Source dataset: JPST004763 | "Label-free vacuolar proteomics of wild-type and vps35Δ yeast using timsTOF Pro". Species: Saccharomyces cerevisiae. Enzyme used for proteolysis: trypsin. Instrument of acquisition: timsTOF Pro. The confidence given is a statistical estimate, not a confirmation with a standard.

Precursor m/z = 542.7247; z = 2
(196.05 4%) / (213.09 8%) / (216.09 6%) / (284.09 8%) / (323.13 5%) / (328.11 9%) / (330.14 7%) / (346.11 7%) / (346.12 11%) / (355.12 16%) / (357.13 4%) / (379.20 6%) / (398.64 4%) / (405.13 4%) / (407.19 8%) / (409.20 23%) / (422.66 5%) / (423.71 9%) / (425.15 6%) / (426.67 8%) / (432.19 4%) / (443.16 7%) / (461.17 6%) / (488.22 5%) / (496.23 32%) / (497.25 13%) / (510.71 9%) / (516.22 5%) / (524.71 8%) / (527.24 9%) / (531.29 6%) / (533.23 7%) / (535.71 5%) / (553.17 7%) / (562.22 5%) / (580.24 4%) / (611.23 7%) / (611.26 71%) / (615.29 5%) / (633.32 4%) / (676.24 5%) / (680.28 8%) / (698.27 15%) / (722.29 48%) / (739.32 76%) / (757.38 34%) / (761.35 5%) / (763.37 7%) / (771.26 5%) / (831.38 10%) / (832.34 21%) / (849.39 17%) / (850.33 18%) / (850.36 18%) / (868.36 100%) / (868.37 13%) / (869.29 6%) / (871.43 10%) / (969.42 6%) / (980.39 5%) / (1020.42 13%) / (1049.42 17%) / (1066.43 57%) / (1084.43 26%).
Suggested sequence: DTEQDSFDK - firm, 99%
Chemical formula: C44H65N11O21
Calculated monoisotopic mass: 1083.4356 Da
Precursor mass error: -0.7 ppm
Explained intensity: 34%
Bonds covered: 6 of 8
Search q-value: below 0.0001
Source protein: Nucleotide exchange factor SIL1 (SIL1, Q08199)
Measured neutral mass: 1083.435 Da
Interpreted peaks: 328.11 [b3-H2O], 346.12 [b3], 409.20 [y3], 496.23 [y4], 611.26 [y5], 676.24 [b6], 722.29 [y6-NH3], 739.32 [y6], 850.36 [y7-H2O], 868.37 [y7], 969.42 [y8]